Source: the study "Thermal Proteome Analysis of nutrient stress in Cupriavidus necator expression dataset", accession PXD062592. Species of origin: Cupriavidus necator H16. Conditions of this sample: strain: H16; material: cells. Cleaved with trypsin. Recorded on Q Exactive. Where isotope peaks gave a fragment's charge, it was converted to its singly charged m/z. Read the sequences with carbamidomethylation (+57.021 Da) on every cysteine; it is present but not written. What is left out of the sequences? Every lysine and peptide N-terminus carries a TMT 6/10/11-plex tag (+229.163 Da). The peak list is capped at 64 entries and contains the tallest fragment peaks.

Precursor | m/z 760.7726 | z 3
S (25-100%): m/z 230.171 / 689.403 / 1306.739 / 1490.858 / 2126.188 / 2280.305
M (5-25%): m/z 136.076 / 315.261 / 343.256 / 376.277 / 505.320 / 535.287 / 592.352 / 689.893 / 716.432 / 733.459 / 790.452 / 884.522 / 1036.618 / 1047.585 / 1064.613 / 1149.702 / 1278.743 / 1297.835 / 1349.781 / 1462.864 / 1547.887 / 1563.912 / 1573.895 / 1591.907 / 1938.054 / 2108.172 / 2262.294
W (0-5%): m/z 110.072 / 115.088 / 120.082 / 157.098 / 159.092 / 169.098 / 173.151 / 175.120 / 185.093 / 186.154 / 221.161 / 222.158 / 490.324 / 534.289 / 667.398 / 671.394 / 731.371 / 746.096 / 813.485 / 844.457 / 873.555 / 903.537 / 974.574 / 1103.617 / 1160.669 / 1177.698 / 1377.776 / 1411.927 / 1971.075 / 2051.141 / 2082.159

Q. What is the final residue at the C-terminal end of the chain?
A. Lysine (K)

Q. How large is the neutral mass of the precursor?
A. 2279.296 Da. Working: subtract the proton mass 1.00728 from the m/z, then multiply by 3.

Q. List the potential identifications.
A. IFSRPAYIEALTPSEK - 0.99

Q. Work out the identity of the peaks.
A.
120.08,F immonium
136.08,Y immonium
157.10,internal PS-CO
169.10,internal PA
185.09,internal PS
230.17,cleaved tag
315.26,a1+
343.26,b1+
376.28,y1+
490.32,b2+
505.32,y2+
592.35,y3+
671.39,y4-H2O+
689.40,y4+
716.43,b4-NH3+
733.46,b4+
790.45,y5+
813.49,b5-NH3+
884.52,b6-NH3+
903.54,y6+
974.57,y7+
1036.62,a7+
1047.59,b7-NH3+
1064.61,b7+
1103.62,y8+
1149.70,a8+
1160.67,b8-NH3+
1177.70,b8+
1278.74,a9+
1306.74,b9+
1349.78,a10+
1377.78,b10+
1462.86,a11+
1490.86,b11+
1563.91,a12+
1573.90,b12-H2O+
1591.91,b12+
1938.05,y15+
2280.31,precursor+

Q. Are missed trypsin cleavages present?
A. None were missed.